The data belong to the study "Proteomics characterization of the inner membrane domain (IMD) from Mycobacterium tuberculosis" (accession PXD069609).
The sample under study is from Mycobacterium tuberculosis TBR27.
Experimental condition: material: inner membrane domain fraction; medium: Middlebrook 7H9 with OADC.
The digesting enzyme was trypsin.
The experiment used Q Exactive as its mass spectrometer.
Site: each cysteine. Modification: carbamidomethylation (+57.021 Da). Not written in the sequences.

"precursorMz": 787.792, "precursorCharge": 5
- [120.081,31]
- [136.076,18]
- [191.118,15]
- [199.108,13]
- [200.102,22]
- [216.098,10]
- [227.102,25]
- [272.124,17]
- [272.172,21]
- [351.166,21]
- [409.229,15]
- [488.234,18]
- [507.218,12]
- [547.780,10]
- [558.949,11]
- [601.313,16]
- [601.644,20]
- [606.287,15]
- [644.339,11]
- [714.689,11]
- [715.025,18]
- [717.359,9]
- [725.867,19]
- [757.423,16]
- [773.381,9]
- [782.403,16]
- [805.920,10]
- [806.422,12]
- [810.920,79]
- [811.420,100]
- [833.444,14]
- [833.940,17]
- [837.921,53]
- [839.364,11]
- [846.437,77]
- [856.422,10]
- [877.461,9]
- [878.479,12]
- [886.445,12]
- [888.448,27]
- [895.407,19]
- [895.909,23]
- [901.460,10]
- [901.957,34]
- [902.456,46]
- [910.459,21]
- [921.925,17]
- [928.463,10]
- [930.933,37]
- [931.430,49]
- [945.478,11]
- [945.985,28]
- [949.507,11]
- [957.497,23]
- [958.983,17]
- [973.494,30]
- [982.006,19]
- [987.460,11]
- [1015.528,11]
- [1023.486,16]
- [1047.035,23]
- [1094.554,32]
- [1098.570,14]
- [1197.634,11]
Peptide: TGGYQVTMLTGDNHATAAALAAQAGIEQVHAELRPEDK
Estimated confidence: strong, 90%
Modifications: none
Calculated mass: 3933.9279 Da
Bond coverage: 18 of 37
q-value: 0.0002
Protein match: Probable cation-transporting ATPase G (ctpG, P9WPS7)
Organism: Mycobacterium tuberculosis
Neutral mass: 3933.924 Da
Residues the ladder does not order: T1-G3, Y4-Q5, T7-A18, E27-V29, P35-K38
Explained peaks:
136.076 Imm-Y
199.108 PE-CO internal
200.102 AQ internal
216.098 b3
227.102 PE internal
488.234 y4
507.218 b5
547.780 y9^2
606.287 b6
644.339 y5
717.359 y12-NH3^2
725.867 y12^2
757.423 y6
782.403 y13^2
810.920 y14^2
811.420 y14^2 13C
837.921 y15-NH3^2
846.437 y15^2
886.445 y7
895.407 b18^2
895.909 b18^2 13C
901.460 y16-H2O^2
901.957 y16-NH3^2
902.456 y16-NH3^2 13C
910.459 y16^2
921.925 b19-H2O^2
930.933 b19^2
931.430 b19^2 13C
945.985 y17^2
957.497 y8
987.460 b20^2
1094.554 y9